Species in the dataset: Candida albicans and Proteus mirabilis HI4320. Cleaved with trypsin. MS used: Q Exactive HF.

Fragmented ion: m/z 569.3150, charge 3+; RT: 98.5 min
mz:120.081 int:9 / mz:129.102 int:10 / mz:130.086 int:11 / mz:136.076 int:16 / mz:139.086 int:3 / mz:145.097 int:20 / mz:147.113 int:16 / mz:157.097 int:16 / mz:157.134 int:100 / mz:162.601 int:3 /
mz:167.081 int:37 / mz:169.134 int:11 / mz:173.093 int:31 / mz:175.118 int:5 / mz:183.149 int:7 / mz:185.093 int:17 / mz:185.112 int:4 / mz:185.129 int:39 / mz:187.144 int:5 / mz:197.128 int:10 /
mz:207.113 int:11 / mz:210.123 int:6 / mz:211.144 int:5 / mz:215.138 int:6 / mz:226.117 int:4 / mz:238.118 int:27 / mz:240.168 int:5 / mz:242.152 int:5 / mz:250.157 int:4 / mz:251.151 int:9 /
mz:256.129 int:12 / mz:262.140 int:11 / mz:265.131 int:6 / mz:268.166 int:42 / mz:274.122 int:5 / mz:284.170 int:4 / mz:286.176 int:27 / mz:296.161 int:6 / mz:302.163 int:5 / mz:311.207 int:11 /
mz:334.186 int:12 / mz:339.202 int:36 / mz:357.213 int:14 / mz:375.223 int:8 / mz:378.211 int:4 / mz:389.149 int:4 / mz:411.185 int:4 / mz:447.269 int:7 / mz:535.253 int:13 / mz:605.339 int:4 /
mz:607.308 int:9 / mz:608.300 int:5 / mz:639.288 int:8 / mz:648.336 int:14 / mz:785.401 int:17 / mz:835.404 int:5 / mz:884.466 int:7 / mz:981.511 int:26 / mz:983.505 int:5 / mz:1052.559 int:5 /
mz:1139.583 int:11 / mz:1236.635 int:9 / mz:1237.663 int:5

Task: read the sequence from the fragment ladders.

The precursor is at m/z 569.3150, its charge is 3+, and its neutral mass is 1704.923 Da.

y ladder as read from the C-terminus, with water plus a proton (19.018) as the base:
y1 147.113: +128.095 = K
y2 262.140: +115.027 = D
y3 375.223: +113.083 = L/I
y4 535.253: +160.030 = C(+57.02)
y5 648.336: +113.083 = L/I
y6 785.401: +137.065 = H
y7 884.466: +99.065 = V
y8 981.511: +97.045 = P
y9 1052.559: +71.048 = A
y10 1139.583: +87.024 = S
y11 1236.635: +97.052 = P
MH+ - last y ion: 469.30 = a gap, left open

Beginning at a proton (1.007), read the b ions from the N-terminus:
b2 185.129: +184.122 = a gap (could be A + L/I, in either order)
b3 286.176: +101.047 = T
b4 357.213: +71.037 = A

The complement of y 1236.635 lies 113.09 from b 357.213: L/I

So far the sequence reads <184.122>TALPSAPVHLC[Carbamidomethyl]LDK, with masses in place of the unread parts. Mass does not tell L from I, so L stands for either.

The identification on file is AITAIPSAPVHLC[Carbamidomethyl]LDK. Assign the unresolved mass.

184.122 Da is AI, whose residues add up to 184.121.
The peptide's calculated mass is 1704.923 Da.

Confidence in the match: confident
Annotated peaks:
ion	m/z
y1 +K	147.113
y2 +D	262.140
y3 +L	375.223
y4 +C[Carbamidomethyl]	535.253
y5 +L	648.336
y6 +H	785.401
y7 +V	884.466
y8 +P	981.511
y9 +A	1052.559
y10 +S	1139.583
y11 +P	1236.635
b2 +AI	185.129
b3 +T	286.176
b4 +A	357.213
y1-H2O	129.102
y1-NH3	130.086
b3-H2O	268.166
b4-H2O	339.202
a2	157.134
internal TA-CO	145.097
internal PS-CO	157.097
internal PS-H2O	167.081
internal PV-CO	169.134
internal TA	173.093
internal IP-CO	183.149
internal PS	185.093
internal IT-CO	187.144
internal PV	197.128
internal IP	211.144
internal IT	215.138
internal PSA-H2O	238.118
internal HL	251.151
internal PSA	256.129
internal LC[Carbamidomethyl]	274.122
internal PVH	334.186
internal C[Carbamidomethyl]LD	389.149
internal PVHL	447.269